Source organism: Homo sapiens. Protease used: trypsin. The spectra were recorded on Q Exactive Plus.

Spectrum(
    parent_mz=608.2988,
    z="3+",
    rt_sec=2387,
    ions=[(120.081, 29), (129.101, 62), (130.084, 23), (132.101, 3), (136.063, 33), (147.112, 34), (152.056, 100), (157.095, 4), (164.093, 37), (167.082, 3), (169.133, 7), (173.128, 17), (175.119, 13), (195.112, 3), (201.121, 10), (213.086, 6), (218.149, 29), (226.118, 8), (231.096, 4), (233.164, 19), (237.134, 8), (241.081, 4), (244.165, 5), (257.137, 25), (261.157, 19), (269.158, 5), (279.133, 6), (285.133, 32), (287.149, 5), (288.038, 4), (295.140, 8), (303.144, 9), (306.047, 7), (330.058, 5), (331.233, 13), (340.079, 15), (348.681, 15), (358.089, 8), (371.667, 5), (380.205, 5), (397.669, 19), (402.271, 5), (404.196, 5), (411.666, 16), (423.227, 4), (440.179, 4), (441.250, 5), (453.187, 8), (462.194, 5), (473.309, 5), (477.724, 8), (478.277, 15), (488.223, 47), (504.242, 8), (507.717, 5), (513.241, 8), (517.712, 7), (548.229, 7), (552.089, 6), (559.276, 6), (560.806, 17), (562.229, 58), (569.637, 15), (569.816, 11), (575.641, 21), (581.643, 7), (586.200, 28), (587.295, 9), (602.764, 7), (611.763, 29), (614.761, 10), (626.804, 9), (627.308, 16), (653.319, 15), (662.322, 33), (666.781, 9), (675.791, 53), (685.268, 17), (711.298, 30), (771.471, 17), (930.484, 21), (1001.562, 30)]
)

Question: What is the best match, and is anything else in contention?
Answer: FRS[Phospho]DVHTEAVQAALAK
Est. probability: 99%
Competing matches: none

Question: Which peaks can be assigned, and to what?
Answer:
  120.08 imm F
  129.10 y1-H2O
  130.08 y1-NH3
  147.11 y1
  201.12 y2-NH3
  213.09 internal-TE-H2O
  218.15 y2
  231.10 internal-TE
  237.13 internal-VH
  287.15 b2-NH3
  331.23 y3
  402.27 y4
  411.67 b6++
  453.19 b7-H2O++
  462.19 b7++
  473.31 y5
  477.72 b8-H3PO4++
  488.22 b4-H3PO4
  513.24 b9-H3PO4++
  517.71 b8-H2O++
  559.28 y15+++
  560.81 y11-H2O++
  562.23 b9++
  569.82 y11++
  575.64 p-H3PO4+++
  586.20 b4
  587.30 b5-H3PO4
  602.76 b10-H2O++
  611.76 b10++
  626.80 b11-H3PO4++
  662.32 b12-H3PO4++
  666.78 b11-H2O++
  675.79 b11++
  685.27 b5
  771.47 y8
  1001.56 y10